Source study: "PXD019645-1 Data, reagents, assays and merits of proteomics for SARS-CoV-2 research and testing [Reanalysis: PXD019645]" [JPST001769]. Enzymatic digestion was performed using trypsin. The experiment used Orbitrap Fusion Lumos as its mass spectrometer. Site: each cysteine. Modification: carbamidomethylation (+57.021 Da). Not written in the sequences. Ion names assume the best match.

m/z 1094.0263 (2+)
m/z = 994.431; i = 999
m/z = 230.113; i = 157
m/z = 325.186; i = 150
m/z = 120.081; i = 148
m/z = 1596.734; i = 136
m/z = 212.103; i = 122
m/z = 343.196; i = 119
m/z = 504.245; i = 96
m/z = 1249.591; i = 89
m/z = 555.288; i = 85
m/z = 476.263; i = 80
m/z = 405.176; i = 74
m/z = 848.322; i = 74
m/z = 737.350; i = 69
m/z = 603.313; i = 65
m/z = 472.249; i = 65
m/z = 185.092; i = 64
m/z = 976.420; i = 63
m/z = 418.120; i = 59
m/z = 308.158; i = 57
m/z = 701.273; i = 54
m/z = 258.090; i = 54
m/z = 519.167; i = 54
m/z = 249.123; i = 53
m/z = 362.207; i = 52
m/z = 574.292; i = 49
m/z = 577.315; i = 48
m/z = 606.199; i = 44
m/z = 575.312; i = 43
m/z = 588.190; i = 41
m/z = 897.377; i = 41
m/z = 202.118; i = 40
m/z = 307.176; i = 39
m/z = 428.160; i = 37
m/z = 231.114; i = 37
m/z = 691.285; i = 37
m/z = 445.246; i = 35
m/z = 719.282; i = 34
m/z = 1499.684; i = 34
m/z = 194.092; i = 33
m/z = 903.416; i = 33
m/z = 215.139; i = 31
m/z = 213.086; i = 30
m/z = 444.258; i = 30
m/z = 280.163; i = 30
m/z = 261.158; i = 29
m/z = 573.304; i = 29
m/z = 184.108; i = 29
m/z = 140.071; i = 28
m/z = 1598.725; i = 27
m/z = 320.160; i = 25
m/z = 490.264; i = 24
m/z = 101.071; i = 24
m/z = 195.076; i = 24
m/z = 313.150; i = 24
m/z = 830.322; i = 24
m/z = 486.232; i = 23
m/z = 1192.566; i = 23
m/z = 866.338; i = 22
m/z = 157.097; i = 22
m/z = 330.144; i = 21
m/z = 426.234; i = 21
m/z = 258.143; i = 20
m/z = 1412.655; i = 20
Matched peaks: y5+ 577.32, y6+ 737.35, y7+ 897.38, y8+ 994.43, y10+ 1192.57, y11+ 1249.59, y12+ 1412.66, y13+ 1499.68, y14+ 1596.73, b2+ 230.11, b3+ 343.20, b4+ 490.26, y2-H2O+ 258.14, y8-H2O+ 976.42, b2-H2O+ 212.10, b2-NH3+ 213.09, b3-H2O+ 325.19, b4-H2O+ 472.25, b5-H2O+ 573.30, b5-NH3+ 574.29, a1+ 101.07, a2+ 202.12, GV internal 157.10, PS internal 185.09, TL internal 215.14, FT-H2O internal 231.11, FT internal 249.12, PC internal 258.09, LF internal 261.16, YGV internal 320.16, TLF internal 362.21, PSYG internal 405.18, PCC internal 418.12, PSYGV internal 504.25, PCCT internal 519.17, PSYGVV internal 603.31, PCCTS internal 606.20, PCCTSL internal 719.28, imm. F 120.08
Candidate: QTLFTPSYGVVPCCTSLEK
Est. probability: 99%
Other candidates: none
Modifications: only the fixed ones
Formula: C96H151N23O31S2
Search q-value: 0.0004